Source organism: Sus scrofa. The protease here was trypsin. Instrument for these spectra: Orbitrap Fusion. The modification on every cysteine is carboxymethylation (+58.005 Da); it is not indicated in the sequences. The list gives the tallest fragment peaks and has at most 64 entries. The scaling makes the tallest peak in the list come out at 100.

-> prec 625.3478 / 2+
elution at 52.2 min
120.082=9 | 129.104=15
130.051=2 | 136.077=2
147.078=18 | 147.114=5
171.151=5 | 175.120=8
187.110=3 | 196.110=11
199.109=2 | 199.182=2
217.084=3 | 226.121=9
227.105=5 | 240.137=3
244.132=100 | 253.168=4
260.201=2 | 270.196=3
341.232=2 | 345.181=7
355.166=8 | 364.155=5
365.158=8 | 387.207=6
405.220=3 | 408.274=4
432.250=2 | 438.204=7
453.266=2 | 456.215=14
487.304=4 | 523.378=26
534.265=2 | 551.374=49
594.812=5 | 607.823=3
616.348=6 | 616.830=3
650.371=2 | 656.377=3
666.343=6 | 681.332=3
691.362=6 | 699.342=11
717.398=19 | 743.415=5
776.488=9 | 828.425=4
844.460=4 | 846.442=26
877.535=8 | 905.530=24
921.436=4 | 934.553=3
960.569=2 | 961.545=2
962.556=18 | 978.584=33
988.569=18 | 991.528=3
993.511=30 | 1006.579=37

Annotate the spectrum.
147.08 = y1 +Q, 244.13 = y2 +P, 345.18 = y3 +T, 699.34 = y6 +PQE, 270.20 = b2 +LR, 341.23 = b3 +A, 551.37 = b5 +PI, 776.49 = b7 +PQ, 905.53 = b8 +E, 453.27 = b8^2, 1006.58 = b9 +T, 130.05 = y1-NH3, 226.12 = y2-H2O, 227.11 = y2-NH3, 456.22 = y4-H2O, 681.33 = y6-H2O, 253.17 = b2-NH3, 988.57 = b9-H2O, 523.38 = a5, 877.54 = a8, 978.58 = a9, 616.35 = p-H2O^2, 199.11 = internal TP, 355.17 = internal PQE

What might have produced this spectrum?
* LRAPIPQETPQ - 0.99

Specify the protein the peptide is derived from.
Myosin-11 (A0A8D0WL37), residues 1935 to 1945 (other genes whose proteins hold it: 5).

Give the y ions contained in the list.
y1, y2, y3 and y6.

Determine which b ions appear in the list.
b2, b3, b5, b7, b8 and b9.

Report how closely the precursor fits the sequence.
The mass error is -1.3 ppm, as the calculated m/z is 625.3486.